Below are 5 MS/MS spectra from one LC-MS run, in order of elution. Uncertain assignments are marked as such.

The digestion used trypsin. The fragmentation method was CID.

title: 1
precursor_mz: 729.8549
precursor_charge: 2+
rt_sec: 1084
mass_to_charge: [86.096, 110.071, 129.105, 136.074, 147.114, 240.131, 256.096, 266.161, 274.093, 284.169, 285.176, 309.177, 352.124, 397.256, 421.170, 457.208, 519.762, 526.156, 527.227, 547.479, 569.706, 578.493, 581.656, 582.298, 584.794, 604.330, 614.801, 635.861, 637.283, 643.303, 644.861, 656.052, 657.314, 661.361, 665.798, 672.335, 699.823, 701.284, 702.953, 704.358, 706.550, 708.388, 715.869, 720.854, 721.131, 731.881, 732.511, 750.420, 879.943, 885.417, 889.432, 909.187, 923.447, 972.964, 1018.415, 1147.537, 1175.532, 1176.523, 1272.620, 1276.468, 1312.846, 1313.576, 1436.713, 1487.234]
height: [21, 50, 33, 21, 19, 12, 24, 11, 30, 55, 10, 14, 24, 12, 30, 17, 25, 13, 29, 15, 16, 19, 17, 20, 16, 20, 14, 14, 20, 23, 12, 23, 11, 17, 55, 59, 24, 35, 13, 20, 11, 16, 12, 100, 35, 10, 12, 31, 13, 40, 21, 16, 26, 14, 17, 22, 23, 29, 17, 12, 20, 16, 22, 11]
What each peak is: no assignments
Peptide candidates: unassigned

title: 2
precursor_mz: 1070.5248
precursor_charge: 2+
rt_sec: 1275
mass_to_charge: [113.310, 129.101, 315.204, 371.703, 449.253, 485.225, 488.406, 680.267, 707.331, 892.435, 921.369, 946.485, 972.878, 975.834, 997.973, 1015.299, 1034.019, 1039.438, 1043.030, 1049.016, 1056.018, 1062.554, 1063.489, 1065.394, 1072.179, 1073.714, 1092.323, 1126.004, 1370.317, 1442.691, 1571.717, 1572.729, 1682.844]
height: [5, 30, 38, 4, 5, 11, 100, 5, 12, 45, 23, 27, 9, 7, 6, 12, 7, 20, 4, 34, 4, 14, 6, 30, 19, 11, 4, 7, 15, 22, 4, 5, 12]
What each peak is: {"315.204": "y3 +PAK", "707.331": "y7", "1442.691": "y13", "1571.717": "y14 +E", "892.435": "y16²⁺ +LV", "129.101": "y1-H2O", "1572.729": "y14+i"}
Peptide candidates: {"LQDLVETTYEQLPSDAPAK with a sodium ion in place of a proton (+21.982 Da) (unlocalised)": "40%", "something else": "60%"}

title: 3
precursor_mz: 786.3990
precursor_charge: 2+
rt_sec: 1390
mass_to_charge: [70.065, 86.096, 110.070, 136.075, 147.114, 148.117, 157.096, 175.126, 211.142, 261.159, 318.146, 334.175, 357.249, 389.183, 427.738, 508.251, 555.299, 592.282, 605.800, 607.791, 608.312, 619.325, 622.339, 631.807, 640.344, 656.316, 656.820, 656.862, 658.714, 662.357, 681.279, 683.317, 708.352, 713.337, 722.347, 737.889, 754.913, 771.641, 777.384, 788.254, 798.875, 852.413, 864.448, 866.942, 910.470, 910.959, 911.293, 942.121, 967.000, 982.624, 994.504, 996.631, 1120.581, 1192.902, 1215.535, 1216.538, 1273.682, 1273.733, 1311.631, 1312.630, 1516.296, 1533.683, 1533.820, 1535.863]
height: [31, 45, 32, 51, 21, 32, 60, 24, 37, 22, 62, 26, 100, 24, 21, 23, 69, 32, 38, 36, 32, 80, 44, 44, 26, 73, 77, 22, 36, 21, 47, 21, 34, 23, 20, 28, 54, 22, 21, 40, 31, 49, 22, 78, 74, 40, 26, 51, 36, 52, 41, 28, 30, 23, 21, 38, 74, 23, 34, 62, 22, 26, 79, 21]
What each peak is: {"147.114": "y1 +K", "357.249": "y3 +PL", "852.413": "y8", "994.504": "y10 +AA", "607.791": "y12²⁺ +GY", "1311.631": "y13 +P", "656.316": "y13²⁺", "261.159": "b2 +FL", "777.384": "b8", "1215.535": "b12", "619.325": "y5-H2O", "318.146": "internal PGY", "389.183": "internal PGYA", "70.065": "immonium P", "86.096": "immonium L/I", "136.075": "immonium Y", "656.820": "y13²⁺+i"}
Peptide candidates: {"FLPGYAAGASELPLK with a potassium ion in place of a proton (+37.956 Da); the site is not settled": "90%"}

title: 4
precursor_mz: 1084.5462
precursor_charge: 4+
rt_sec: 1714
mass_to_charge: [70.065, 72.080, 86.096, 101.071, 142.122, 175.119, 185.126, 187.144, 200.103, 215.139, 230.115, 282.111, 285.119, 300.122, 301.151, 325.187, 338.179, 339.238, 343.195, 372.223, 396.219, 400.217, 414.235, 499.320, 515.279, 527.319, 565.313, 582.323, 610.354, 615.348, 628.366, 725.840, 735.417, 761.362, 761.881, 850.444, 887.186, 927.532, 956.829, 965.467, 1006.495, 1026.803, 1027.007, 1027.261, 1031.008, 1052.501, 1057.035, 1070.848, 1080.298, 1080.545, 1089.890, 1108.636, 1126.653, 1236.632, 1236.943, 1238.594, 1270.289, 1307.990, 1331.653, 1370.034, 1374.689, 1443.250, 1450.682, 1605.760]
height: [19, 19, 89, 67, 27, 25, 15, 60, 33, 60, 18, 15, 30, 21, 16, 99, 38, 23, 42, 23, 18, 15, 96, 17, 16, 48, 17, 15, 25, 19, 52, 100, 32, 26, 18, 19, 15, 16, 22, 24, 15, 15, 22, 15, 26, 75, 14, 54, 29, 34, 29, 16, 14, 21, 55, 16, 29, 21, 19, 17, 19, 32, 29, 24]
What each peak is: {"175.119": "y1 +R", "338.179": "y2 +Y", "565.313": "y4 +NI", "735.417": "y6 +GL", "850.444": "y7 +D", "965.467": "y8 +D", "1052.501": "y9 +S", "1238.594": "y11 +SV", "1450.682": "y13 +PD", "725.840": "y13²⁺", "761.362": "y14²⁺ +A", "1270.289": "y35³⁺", "1307.990": "y36³⁺ +L", "1331.653": "y37³⁺ +A", "1031.008": "y38⁴⁺ +Q", "215.139": "b2 +LT", "343.195": "b3 +Q", "414.235": "b4 +A", "527.319": "b5 +L", "628.366": "b6 +T", "1126.653": "b11", "1443.250": "b27²⁺", "325.187": "b3-H2O", "396.219": "b4-H2O", "610.354": "b6-H2O", "1108.636": "b11-H2O", "187.144": "a2", "499.320": "a5", "1080.298": "precursor-NH3⁴⁺", "200.103": "internal QA", "230.115": "internal TQ", "301.151": "internal TQA", "339.238": "internal PIK", "400.217": "internal LTGQ", "615.348": "internal PIKFE", "70.065": "immonium P", "72.080": "immonium V", "86.096": "immonium L/I", "101.071": "immonium Q", "1080.545": "precursor-NH3⁴⁺+i"}
Peptide candidates: {"LTQALTGQLSIPIKFEYSN[Deamidated]GHVGNLMAPDSVSDDGLNIYR": "70%", "LTQALTGQLSIPIKFEYSNGHVGN[Deamidated]LMAPDSVSDDGLNIYR": "15%", "something else": "15%"}
The peaks do not settle the modification site.

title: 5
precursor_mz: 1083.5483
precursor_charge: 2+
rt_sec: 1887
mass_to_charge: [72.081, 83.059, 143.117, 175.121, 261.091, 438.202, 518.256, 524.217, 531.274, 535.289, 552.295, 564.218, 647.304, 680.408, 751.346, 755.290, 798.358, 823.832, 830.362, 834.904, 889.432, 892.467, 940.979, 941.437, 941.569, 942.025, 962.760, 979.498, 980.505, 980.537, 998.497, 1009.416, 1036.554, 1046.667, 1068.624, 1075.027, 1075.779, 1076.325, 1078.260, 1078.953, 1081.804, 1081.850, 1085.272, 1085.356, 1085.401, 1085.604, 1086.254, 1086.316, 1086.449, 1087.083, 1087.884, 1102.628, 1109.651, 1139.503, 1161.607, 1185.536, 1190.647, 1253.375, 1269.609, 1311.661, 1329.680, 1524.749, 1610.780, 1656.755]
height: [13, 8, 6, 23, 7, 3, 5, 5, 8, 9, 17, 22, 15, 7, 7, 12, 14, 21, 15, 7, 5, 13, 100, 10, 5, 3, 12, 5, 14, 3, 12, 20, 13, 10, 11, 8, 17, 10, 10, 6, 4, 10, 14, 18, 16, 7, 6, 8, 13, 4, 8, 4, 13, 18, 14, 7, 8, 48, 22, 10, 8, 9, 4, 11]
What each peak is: no assignments
Peptide candidates: unknown